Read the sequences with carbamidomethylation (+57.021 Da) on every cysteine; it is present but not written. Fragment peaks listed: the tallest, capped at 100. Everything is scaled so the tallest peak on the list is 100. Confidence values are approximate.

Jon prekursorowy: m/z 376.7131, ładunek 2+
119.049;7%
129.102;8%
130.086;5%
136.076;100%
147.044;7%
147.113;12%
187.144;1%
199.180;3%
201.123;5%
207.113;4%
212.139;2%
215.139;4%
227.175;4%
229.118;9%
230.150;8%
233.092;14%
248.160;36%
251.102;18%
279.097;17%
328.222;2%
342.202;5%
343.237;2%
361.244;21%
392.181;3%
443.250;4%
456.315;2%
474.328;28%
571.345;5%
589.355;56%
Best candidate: YDILTK
Match confidence: 99%
Molecular formula: C35H57N7O11
Share of listed intensity explained: 91%
Bond coverage: 5 of 5
Source protein: Beta,beta-carotene 15,15'-dioxygenase (BCO1, Q9HAY6)
Protein positions: 438-443
Organism: Homo sapiens
Residues the ladder does not order: none
Annotation: 147.113 -> y1, 248.160 -> y2, 361.244 -> y3, 474.328 -> y4, 589.355 -> y5, 279.097 -> b2, 392.181 -> b3, 129.102 -> y1-H2O, 130.086 -> y1-NH3, 230.150 -> y2-H2O, 343.237 -> y3-H2O, 456.315 -> y4-H2O, 571.345 -> y5-H2O, 251.102 -> a2, 187.144 -> internal-LT-CO, 199.180 -> internal-IL-CO, 201.123 -> internal-DI-CO, 215.139 -> internal-LT, 227.175 -> internal-IL, 229.118 -> internal-DI, 328.222 -> internal-ILT, 342.202 -> internal-DIL, 443.250 -> internal-DILT, 136.076 -> Imm-Y

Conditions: The sample material stems from Homo sapiens. Digestion enzyme: trypsin. Fragmentation = HCD.